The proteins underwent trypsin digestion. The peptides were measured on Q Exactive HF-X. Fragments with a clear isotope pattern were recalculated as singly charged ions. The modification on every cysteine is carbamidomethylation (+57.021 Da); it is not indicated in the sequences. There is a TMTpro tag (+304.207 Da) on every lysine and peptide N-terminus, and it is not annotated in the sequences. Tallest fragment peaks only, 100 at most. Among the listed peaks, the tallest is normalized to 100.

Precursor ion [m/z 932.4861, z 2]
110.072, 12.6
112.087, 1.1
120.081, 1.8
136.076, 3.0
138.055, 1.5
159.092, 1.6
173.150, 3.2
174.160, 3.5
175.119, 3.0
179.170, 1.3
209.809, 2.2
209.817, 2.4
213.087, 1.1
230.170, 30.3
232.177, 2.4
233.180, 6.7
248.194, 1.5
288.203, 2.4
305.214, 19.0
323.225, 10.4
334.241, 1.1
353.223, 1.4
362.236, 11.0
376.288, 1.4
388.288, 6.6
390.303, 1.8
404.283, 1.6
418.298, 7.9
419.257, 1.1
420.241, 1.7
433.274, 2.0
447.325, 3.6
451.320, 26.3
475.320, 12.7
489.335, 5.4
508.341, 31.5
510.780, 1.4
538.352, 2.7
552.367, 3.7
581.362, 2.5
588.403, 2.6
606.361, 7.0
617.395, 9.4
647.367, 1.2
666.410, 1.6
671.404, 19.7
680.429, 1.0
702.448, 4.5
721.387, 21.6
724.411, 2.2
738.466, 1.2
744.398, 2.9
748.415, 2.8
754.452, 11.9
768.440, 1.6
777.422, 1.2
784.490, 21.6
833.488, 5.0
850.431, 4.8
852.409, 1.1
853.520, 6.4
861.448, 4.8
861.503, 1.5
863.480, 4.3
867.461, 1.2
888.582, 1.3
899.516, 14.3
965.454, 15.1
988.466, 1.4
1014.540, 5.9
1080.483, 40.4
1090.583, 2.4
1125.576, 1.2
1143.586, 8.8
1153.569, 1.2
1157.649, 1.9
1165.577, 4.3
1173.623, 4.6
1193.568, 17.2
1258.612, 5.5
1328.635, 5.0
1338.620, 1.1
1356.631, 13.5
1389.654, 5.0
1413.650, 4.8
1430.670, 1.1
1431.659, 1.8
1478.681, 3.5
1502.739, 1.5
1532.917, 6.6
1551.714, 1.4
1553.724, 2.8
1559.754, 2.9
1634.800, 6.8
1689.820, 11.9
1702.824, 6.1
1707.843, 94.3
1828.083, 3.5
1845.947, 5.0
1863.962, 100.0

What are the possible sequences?
GLMDEDDLYGK, probability 0.99

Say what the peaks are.
136.076 imm Y; 305.214 cleaved tag; 334.241 a1; 362.236 b1; 447.325 a2; 451.320 y1; 475.320 b2; 508.341 y2; 606.361 b3; 671.404 y3; 721.387 b4; 784.490 y4; 850.431 b5; 899.516 y5; 965.454 b6; 1014.540 y6; 1080.483 b7; 1125.576 y7-H2O; 1143.586 y7; 1165.577 a8; 1193.568 b8; 1258.612 y8; 1328.635 a9; 1338.620 b9-H2O; 1356.631 b9; 1389.654 y9; 1413.650 b10; 1502.739 y10; 1863.962 parent

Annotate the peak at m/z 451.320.
m/z 451.320, ion y1, the last residue (K), charge 1+.